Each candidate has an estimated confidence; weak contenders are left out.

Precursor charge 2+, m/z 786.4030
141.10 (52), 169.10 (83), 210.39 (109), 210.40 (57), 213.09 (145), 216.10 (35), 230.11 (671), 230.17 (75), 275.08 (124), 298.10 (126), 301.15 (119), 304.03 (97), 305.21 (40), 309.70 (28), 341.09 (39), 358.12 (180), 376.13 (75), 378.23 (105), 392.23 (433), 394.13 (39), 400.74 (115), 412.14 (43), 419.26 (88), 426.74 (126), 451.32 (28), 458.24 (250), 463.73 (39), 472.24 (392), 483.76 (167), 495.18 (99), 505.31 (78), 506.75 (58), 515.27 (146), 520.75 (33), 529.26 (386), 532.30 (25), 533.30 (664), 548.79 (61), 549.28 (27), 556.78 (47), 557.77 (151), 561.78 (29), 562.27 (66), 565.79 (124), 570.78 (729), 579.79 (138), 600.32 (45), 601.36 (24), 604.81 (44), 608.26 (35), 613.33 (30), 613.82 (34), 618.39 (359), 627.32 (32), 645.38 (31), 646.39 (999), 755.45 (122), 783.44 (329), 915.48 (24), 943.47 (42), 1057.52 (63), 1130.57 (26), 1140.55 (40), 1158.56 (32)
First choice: (+304.21)-NNIHC(+57.02)NTIAPN
Match probability: 99%
Could also be: none
Elemental formula: C59[13C]7H107N19[15N]2O21S
Calculated monoisotopic mass: 1570.7847 Da
Precursor error: +4.3 ppm
Intensity explained: 70%
Backbone bonds with an ion: 9 of 10
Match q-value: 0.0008
Protein: Peroxisomal multifunctional enzyme type 2 (Hsd17b4, P97852)
Neutral mass: 1570.791 Da
Termini: one end was not made by the enzyme
Marked peaks: 141.10 -> int AP-CO; 169.10 -> int AP; 213.09 -> y2-NH3+; 216.10 -> int NT; 230.11 -> y2+; 275.08 -> int C(+57.02)N; 298.10 -> int HC(+57.02); 301.15 -> y3+; 305.21 -> whole tag; 358.12 -> int C(+57.02)NT-H2O; 376.13 -> int C(+57.02)NT; 412.14 -> int HC(+57.02)N; 419.26 -> b1+; 463.73 -> b5-NH3++; 472.24 -> b5++; 505.31 -> a2+; 520.75 -> b6-NH3++; 529.26 -> b6++; 533.30 -> b2+; 570.78 -> b7-H2O++; 579.79 -> b7++; 618.39 -> a3+; 627.32 -> b8-H2O++; 646.39 -> b3+; 755.45 -> a4+; 783.44 -> b4+; 915.48 -> a5+; 943.47 -> b5+; 1057.52 -> b6+; 1130.57 -> a7+; 1140.55 -> b7-H2O+; 1158.56 -> b7+

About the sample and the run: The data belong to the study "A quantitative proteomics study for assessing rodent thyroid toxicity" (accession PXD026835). The sample comes from Rattus norvegicus. Experimental condition: strain: Wistar (RjHan:WI), male; material: liver; fraction: 1. enzyme=trypsin. MS2 spectra: HCD, acquired on Q Exactive HF.